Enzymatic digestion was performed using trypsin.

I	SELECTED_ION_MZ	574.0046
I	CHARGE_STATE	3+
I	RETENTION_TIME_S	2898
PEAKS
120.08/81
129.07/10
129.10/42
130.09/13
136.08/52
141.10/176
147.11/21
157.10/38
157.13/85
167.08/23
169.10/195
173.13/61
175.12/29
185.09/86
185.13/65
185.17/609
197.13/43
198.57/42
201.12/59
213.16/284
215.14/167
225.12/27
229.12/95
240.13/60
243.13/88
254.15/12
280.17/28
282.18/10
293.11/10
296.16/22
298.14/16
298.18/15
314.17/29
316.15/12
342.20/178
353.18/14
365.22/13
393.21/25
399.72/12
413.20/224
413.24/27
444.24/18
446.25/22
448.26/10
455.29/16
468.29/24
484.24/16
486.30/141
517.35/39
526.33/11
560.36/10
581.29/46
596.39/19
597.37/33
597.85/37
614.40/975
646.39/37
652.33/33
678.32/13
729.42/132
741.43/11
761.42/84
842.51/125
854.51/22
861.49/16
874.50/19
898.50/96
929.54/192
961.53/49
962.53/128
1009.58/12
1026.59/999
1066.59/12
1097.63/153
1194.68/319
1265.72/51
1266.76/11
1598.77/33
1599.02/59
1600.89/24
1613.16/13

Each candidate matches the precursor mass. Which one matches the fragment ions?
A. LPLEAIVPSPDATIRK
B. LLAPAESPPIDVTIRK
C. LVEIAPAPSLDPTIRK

Option: C; peptide: LVEIAPAPSLDPTIRK.

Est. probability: 0.99
Assigned peaks:
129.10 y1-H2O
130.09 y1-NH3
141.10 internal AP-CO
147.11 y1
157.10 internal PS-CO
157.13 internal IA-CO
167.08 internal PS-H2O
169.10 internal AP
173.13 internal SL-CO
185.09 internal PS
185.13 internal IA
185.17 a2
197.13 internal TI-H2O
201.12 internal SL
213.16 b2
215.14 internal TI
225.12 internal EI-H2O
229.12 internal VE
240.13 internal APA
243.13 internal EI
280.17 internal PSL-H2O
282.18 internal IAP
296.16 internal EIA-H2O
298.14 internal SLD-H2O
298.18 internal PSL
314.17 internal EIA
316.15 internal SLD
342.20 b3
353.18 internal PAPS
365.22 y6++
413.20 internal PSLD
455.29 b4
468.29 internal PTIR
517.35 y4
526.33 b5
581.29 internal PAPSLD
596.39 y5-H2O
597.37 y5-NH3
597.85 y11++
614.40 y5
729.42 y6
842.51 y7
929.54 y8
1009.58 y9-NH3
1026.59 y9
1097.63 y10
1194.68 y11
1265.72 y12